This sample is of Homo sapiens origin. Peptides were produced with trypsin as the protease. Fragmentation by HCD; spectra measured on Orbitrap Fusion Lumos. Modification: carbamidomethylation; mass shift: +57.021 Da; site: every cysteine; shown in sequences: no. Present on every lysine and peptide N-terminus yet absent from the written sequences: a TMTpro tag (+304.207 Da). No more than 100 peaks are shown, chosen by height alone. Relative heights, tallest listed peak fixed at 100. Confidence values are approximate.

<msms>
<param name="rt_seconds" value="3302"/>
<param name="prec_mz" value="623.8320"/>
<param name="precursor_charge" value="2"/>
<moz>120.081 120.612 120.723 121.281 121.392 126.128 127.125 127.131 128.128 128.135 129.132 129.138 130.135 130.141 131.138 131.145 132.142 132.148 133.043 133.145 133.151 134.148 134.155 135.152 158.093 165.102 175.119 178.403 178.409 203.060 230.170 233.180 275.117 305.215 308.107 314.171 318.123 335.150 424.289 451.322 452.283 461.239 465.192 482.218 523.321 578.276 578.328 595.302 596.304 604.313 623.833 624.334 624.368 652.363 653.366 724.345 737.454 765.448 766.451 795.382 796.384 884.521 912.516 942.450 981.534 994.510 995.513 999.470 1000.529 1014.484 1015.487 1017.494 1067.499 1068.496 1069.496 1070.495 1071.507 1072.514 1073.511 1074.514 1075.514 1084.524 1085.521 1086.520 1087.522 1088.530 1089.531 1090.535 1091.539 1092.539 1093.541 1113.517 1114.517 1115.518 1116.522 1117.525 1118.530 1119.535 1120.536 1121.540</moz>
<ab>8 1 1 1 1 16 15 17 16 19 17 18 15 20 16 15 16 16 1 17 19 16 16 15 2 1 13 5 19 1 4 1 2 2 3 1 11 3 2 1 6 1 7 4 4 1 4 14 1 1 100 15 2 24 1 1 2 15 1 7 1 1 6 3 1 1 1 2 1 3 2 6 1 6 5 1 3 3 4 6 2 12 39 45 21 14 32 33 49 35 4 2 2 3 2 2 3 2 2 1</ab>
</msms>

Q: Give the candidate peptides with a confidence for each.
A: FAEIFCR
Estimated probability: 0.99
Next best: none

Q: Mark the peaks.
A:
120.081  imm. F
126.128  reporter ion
127.125  reporter ion
127.131  reporter ion
128.128  reporter ion
128.135  reporter ion
129.132  reporter ion
129.138  reporter ion
130.135  reporter ion
130.141  reporter ion
131.138  reporter ion
131.145  reporter ion
132.142  reporter ion
132.148  reporter ion
133.043  imm. C(cam)
133.145  reporter ion
133.151  reporter ion
134.148  reporter ion
134.155  reporter ion
135.152  reporter ion
158.093  y1-17
175.119  y1
305.215  whole tag
314.171  internal AEI
318.123  y2-17
335.150  y2
424.289  a1
452.283  b1
461.239  internal AEIF
465.192  y3-17
482.218  y3
523.321  b2
578.276  y4-17
595.302  y4
596.304  y4 13C
623.833  prec^2+
624.334  prec^2+ 13C
652.363  b3
653.366  b3 13C
724.345  y5
737.454  a4
765.448  b4
766.451  b4 13C
795.382  y6
796.384  y6 13C
884.521  a5
912.516  b5

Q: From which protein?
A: Signal-induced proliferation-associated 1-like protein 3 (SIPA1L3, O60292), residues 1770 to 1776.

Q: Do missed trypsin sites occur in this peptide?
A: No site was missed.

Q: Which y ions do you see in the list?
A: y1, y2, y3, y4, y5 and y6.